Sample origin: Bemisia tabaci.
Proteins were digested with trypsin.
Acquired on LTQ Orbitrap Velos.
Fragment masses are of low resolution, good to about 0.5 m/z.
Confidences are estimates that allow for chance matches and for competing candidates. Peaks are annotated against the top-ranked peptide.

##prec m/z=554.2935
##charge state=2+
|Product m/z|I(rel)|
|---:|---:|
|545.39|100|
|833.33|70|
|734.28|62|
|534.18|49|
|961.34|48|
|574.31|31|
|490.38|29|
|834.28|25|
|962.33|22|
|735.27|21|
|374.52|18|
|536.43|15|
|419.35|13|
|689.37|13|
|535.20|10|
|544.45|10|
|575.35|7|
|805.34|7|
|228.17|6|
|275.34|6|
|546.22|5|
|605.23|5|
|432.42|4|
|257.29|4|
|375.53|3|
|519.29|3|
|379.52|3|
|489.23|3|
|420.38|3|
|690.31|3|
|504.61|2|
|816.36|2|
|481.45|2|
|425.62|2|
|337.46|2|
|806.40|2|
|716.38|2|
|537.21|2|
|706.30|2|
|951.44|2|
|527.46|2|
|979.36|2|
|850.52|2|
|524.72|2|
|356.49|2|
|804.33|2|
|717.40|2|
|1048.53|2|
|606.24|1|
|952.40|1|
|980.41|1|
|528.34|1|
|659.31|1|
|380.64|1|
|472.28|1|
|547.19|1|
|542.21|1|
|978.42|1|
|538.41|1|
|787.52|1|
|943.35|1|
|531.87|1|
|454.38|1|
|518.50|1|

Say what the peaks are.
275.34 [y2 +KK], 574.31 [y5 +AEV], 689.37 [y6 +D], 419.35 [b3 +RFD], 534.18 [b4 +D], 605.23 [b5 +A], 734.28 [b6 +E], 833.33 [b7 +V], 961.34 [b8 +K], 257.29 [y2-H2O], 716.38 [b6-H2O], 816.36 [b7-NH3], 805.34 [a7], 545.39 [p-H2O^2], 420.38 [b3+i], 535.20 [b4+i], 575.35 [y5+i], 606.24 [b5+i], 690.31 [y6+i], 735.27 [b6+i], 834.28 [b7+i], 962.33 [b8+i]

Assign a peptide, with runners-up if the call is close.
RFDDAEVKK
Conf.: 0.99

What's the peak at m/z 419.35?
m/z 419.35 is due to b3, that is, the first 3 residues (RFD), charge 1+.